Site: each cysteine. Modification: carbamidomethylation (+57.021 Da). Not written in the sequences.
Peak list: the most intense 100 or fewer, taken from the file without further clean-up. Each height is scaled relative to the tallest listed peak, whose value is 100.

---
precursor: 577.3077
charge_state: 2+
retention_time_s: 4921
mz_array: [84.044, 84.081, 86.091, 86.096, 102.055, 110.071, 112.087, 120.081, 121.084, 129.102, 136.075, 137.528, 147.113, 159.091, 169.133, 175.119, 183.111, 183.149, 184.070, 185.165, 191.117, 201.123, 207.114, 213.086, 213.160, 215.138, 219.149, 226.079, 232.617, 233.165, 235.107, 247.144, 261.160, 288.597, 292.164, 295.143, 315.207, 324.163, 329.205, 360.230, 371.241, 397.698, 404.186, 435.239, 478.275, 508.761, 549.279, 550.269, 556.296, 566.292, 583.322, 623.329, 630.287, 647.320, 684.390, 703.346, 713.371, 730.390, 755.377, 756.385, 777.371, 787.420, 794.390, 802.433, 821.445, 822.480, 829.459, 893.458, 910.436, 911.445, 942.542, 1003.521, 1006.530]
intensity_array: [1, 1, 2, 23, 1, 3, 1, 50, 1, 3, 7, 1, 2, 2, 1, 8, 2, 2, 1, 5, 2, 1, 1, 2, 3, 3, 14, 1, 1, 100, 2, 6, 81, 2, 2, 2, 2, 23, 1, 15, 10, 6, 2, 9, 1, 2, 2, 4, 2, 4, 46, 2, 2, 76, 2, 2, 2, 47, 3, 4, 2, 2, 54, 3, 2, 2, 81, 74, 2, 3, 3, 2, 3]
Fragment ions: {"175.12": "y1 +R", "435.24": "y3 +M[Oxidation]L", "550.27": "y4 +D", "647.32": "y5 +P", "324.16": "y5^2", "794.39": "y6 +F", "397.70": "y6^2", "893.46": "y7 +V", "261.16": "b2 +FI", "360.23": "b3 +V", "371.24": "y3-64", "583.32": "y5-64", "630.29": "y5-17", "292.16": "y5-64^2", "730.39": "y6-64", "829.46": "y7-64", "942.54": "y8-64", "233.17": "a2", "185.17": "internal IV-28", "213.09": "internal PD", "213.16": "internal IV", "219.15": "internal VF-28", "247.14": "internal VF", "86.10": "imm L/I", "112.09": "imm R-17", "120.08": "imm F", "121.08": "imm F+i"}
Proposed peptide: FIVFPDM[Oxidation]LR (confidence 99%)
Modifications: oxidation on M7 | Elemental formula: C55H84N12O13S | Precursor mass error: +0.6 ppm | Explained intensity: 89% | Bond coverage: 6 of 8 | Precursor neutral mass: 1152.601 Da

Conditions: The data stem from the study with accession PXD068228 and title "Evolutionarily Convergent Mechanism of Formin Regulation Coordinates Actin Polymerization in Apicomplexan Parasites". Organism(s): Toxoplasma gondii ME49. Protease used: trypsin. Spectra from Orbitrap Eclipse.